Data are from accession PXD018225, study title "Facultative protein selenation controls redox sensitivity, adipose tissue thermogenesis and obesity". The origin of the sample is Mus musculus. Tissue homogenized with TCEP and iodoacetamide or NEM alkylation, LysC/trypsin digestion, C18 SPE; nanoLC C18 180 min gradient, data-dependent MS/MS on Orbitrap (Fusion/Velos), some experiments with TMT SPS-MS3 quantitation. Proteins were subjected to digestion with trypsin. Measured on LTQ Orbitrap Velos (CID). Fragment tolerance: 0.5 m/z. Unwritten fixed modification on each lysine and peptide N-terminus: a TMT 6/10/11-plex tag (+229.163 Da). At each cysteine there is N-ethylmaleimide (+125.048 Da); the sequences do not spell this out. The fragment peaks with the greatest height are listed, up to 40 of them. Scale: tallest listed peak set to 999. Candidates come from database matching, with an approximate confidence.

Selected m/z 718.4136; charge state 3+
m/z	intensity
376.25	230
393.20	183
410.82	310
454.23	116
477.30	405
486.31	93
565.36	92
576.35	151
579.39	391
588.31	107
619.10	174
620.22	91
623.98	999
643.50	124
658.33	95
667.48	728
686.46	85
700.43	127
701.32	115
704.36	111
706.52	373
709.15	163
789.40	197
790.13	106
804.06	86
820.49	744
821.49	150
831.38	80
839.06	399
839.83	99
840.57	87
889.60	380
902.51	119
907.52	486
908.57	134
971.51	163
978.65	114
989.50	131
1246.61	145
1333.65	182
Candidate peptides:
1. NVAQFLSWASPFVTK (99%)
Mods: only the fixed ones
Chemical formula: C97[13C]8H159N21[15N]2O25
Calculated mass: 2152.2087 Da
Error: +4.8 ppm
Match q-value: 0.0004
Observed mass: 2152.219 Da
Fragment annotation: y1 +K (376.25) | y2 +T (477.30) | y3 +V (576.35) | y5 +PF (820.49) | y5^2+ (410.82) | y6 +S (907.52) | y6^2+ (454.23) | y7 +A (978.65) | b6 (902.51) | b7 +S (989.50) | b8^2+ +W (588.31) | b9 +A (1246.61) | b9^2+ (623.98) | b10 +S (1333.65) | b10^2+ (667.48) | b13^2+ +PFV (839.06) | b14^2+ +T (889.60) | b7-H2O (971.51) | b8-H2O^2+ (579.39) | b10-H2O^2+ (658.33) | a3 or b7-H2O^2+ (486.31) | b5 or b12^2+ (789.40) | y5 M+1 (821.49) | y6 M+1 (908.57)